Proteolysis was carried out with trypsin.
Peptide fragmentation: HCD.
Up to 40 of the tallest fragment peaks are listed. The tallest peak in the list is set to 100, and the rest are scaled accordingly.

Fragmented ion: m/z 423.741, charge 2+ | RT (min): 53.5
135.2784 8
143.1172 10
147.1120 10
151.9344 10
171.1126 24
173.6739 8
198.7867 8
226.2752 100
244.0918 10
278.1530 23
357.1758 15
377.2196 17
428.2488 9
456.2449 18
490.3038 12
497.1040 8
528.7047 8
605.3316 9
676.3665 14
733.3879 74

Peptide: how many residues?
Peptide length = 8 residues.

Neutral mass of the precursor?
The neutral mass is 845.467 Da, from (m/z − 1.00728) × 2.

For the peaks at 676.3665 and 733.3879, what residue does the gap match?
The separation is 57.0214, consistent with glycine (G) at residue mass 57.0215.

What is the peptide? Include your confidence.
LGADIVMK
Est. probability: 0.99

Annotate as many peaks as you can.
a2 143.1172, y1 147.1120, b2 171.1126, int GAD 244.0918, y2 278.1530, b4 357.1758, y3 377.2196, y4 490.3038, y5 605.3316, y6 676.3665, y7 733.3879

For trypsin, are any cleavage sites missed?
No missed sites.